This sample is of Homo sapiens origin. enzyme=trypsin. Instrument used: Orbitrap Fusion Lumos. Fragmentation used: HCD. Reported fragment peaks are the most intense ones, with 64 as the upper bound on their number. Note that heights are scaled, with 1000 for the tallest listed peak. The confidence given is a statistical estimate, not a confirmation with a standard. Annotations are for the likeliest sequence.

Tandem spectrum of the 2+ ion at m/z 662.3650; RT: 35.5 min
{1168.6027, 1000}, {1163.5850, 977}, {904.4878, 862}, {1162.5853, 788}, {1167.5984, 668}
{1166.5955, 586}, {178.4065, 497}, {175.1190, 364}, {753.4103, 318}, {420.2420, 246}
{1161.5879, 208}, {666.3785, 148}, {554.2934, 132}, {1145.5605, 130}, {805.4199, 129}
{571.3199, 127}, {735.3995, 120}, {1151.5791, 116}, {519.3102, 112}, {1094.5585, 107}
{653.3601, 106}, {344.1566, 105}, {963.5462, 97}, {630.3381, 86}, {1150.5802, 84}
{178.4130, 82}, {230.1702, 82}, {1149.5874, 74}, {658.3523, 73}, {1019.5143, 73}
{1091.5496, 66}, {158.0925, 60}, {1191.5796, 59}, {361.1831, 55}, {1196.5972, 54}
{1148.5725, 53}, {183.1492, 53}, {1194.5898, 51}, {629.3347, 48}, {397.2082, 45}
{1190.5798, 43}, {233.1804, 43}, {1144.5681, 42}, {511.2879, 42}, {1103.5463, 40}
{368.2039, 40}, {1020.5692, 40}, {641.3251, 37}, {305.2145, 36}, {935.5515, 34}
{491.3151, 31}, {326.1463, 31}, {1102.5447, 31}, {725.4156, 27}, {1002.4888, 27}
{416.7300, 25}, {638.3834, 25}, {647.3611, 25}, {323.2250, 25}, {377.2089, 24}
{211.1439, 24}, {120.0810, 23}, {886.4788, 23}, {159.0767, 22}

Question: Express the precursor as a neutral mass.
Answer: A neutral mass of 1322.715 Da follows from (m/z − 1.00728) × 2.

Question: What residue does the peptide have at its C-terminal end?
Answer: R, arginine.

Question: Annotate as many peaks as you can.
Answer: F immonium at 120.0810, y1-NH3 at 158.0925, y1 at 175.1190, tag ion at 305.2145, y3-NH3 at 344.1566, y3 at 361.1831, internal PIGE at 397.2082, b1 at 420.2420, a2 at 491.3151, b2 at 519.3102, y5-NH3 at 554.2934, y5 at 571.3199, a3 at 638.3834, y6-NH3 at 641.3251, parent-H2O++ at 653.3601, y6 at 658.3523, b3 at 666.3785, a4 at 725.4156, b4-H2O at 735.3995, b4 at 753.4103, y7 at 805.4199, y8-H2O at 886.4788, y8 at 904.4878, a6 at 935.5515, b6 at 963.5462, b7 at 1020.5692

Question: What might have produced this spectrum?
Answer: {"[+304.2071]-DVFSPIGER": "99%"}

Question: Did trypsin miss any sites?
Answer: None present.